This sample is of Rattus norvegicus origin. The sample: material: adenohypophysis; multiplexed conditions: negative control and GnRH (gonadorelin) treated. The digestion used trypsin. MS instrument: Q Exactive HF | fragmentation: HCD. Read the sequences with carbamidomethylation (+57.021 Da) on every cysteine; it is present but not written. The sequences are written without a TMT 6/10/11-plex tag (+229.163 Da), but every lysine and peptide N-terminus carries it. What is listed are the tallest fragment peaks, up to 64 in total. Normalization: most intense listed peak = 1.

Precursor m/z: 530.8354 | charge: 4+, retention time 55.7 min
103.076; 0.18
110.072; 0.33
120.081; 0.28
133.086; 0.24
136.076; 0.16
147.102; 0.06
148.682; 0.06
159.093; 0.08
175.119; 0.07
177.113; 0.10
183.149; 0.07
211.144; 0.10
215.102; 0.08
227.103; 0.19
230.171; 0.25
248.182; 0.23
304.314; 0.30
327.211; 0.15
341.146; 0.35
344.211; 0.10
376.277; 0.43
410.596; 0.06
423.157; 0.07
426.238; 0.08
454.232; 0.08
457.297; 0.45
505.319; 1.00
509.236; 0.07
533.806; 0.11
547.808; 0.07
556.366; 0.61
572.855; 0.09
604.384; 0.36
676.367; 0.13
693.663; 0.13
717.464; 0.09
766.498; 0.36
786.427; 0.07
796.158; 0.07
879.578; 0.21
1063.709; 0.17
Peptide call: NLVPLLLAPENLVEK (0.99)
Modifications: only the fixed ones; Elemental formula: C93[13C]8H172N20[15N]2O26; Monoisotopic mass: 2119.3022 Da; Matched intensity: 59%; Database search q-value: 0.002; Residues whose order the peaks leave open: P4-L5, L7-A8, P9-N11
Labelled peaks:
- internal PL-CO, 183.149
- internal PL, 211.144
- internal PE, 227.103
- intact tag, 230.171
- internal PEN, 341.146
- b1+, 344.211
- y1+, 376.277
- b2+, 457.297
- y2+, 505.319
- b3+, 556.366
- y3+, 604.384
- y4+, 717.464
- b5+, 766.498
- b6+, 879.578
- b8+, 1063.709